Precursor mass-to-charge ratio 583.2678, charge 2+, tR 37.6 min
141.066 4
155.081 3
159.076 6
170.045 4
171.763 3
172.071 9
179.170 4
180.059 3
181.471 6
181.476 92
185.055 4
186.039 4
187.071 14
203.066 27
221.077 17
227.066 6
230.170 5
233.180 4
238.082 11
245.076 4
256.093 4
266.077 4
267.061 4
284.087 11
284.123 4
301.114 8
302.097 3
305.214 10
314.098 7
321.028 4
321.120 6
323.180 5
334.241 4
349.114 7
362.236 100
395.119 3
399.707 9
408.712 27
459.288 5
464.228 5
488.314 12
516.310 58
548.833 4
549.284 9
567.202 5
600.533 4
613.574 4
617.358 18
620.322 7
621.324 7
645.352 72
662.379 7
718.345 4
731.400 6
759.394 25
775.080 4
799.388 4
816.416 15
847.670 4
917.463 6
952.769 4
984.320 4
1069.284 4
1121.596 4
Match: [+304.2071]-GPGENGEDS
Match confidence: 0.99
Theoretical neutral mass: 1164.5220 Da | Precursor error: -0.8 ppm | Bond coverage: 7 of 8 | Protein match: Twinfilin-2 (Twf2, Q9Z0P5) | Neutral mass: 1164.521 Da | Residues whose order the peaks leave open: D8-S9
Peak labels: 362.236 -> b1+ | 645.352 -> b4+ | 516.310 -> b3+ | 203.066 -> y2-H2O+ | 759.394 -> b5+ | 617.358 -> a4+ | 221.077 -> y2+ | 816.416 -> b6+ | 187.071 -> internal GE | 488.314 -> a3+ | 284.087 -> internal GED-H2O | 305.214 -> tag ion | 172.071 -> internal NG | 301.114 -> internal GEN | 159.076 -> internal GE-CO | 731.400 -> a5+ | 227.066 -> internal ED-H2O | 459.288 -> b2+ | 284.123 -> internal PGE | 245.076 -> internal ED | 334.241 -> a1+ | 799.388 -> b6-NH3+ | 155.081 -> internal PG | 302.097 -> internal GED

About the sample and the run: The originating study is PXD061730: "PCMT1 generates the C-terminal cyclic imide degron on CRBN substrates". The study covers Homo sapiens and Mus musculus. Recorded for this sample: run type: fraction series; material: hippocampus; tmt channels: wild type and Crbn knockout mice (4 each); fraction: 4. Digestion protease: trypsin. Setup: Orbitrap Eclipse, HCD.